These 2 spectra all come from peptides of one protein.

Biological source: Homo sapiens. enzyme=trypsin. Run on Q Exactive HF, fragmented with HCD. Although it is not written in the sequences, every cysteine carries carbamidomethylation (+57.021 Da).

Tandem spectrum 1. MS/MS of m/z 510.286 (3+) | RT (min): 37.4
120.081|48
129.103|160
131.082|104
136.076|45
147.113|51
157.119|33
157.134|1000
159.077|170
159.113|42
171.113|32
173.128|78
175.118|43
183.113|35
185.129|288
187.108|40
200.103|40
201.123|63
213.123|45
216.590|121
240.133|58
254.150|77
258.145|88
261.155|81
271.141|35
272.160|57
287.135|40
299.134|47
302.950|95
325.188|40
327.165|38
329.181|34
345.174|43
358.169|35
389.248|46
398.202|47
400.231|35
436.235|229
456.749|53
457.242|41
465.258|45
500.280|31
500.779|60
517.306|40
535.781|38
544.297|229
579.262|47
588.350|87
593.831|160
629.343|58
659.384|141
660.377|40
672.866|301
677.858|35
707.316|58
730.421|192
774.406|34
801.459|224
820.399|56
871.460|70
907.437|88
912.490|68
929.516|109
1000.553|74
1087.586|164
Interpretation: ALSAVSAQAAAAQKNK
Confidence in the match: 99%
Fragment matches:
120.081|48 none
129.103|160 y1-H2O
131.082|104 y2^2
136.076|45 none
147.113|51 y1
157.119|33 none
157.134|1000 a2
159.077|170 internal-SA
159.113|42 internal-VS-CO
171.113|32 internal-AV
173.128|78 internal-LS-CO
175.118|43 none
183.113|35 internal-LS-H2O
185.129|288 b2
187.108|40 internal-VS
200.103|40 internal-AQ
201.123|63 internal-LS
213.123|45 none
216.590|121 none
240.133|58 internal-SAV-H2O
254.150|77 b3-H2O
258.145|88 internal-SAV
261.155|81 y2
271.141|35 internal-AQA
272.160|57 b3
287.135|40 internal-SAQ
299.134|47 none
302.950|95 none
325.188|40 b4-H2O
327.165|38 none
329.181|34 internal-AVSA
345.174|43 internal-SAVS
358.169|35 none
389.248|46 y3
398.202|47 none
400.231|35 none
436.235|229 none
456.749|53 y9-NH3^2
457.242|41 none
465.258|45 y9^2
500.280|31 y4-NH3
500.779|60 y10^2
517.306|40 y4
535.781|38 y11-NH3^2
544.297|229 y11^2
579.262|47 none
588.350|87 y5
593.831|160 y12^2
629.343|58 y13^2
659.384|141 y6
660.377|40 none
672.866|301 y14^2
677.858|35 none
707.316|58 none
730.421|192 y7
774.406|34 none
801.459|224 y8
820.399|56 none
871.460|70 none
907.437|88 none
912.490|68 y9-NH3
929.516|109 y9
1000.553|74 y10
1087.586|164 y11

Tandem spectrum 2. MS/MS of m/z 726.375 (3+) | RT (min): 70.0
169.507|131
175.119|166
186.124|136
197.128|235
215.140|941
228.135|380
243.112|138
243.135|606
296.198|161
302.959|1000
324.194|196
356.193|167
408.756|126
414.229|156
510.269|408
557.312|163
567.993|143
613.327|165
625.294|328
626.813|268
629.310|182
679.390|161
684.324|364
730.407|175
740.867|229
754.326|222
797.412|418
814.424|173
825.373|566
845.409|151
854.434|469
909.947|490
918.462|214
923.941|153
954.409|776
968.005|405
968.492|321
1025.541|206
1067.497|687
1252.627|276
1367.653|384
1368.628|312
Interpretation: ELVQNLLDGKIEAEDFTSR
Confidence in the match: 99%
Fragment matches:
169.507|131 none
175.119|166 y1
186.124|136 internal-GK
197.128|235 none
215.140|941 a2
228.135|380 internal-VQ
243.112|138 none
243.135|606 b2
296.198|161 none
302.959|1000 none
324.194|196 b3-H2O
356.193|167 internal-QNL
408.756|126 none
414.229|156 none
510.269|408 y4
557.312|163 none
567.993|143 none
613.327|165 none
625.294|328 y5
626.813|268 y11^2
629.310|182 none
679.390|161 b6-H2O
684.324|364 y12^2
730.407|175 none
740.867|229 y13^2
754.326|222 y6
797.412|418 y14^2
814.424|173 none
825.373|566 y7
845.409|151 y15-H2O^2
854.434|469 y15^2
909.947|490 y16-NH3^2
918.462|214 y16^2
923.941|153 none
954.409|776 y8
968.005|405 y17^2
968.492|321 none
1025.541|206 none
1067.497|687 y9
1252.627|276 y11
1367.653|384 y12
1368.628|312 none

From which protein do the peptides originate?
Transcription initiation factor TFIID subunit 4 (TAF4, O00268).

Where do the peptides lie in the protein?
ELVQNLLDGKIEAEDFTSR (622-640), ALSAVSAQAAAAQKNK (804-819).

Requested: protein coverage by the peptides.
3% of the sequence (35 out of 1085 residues).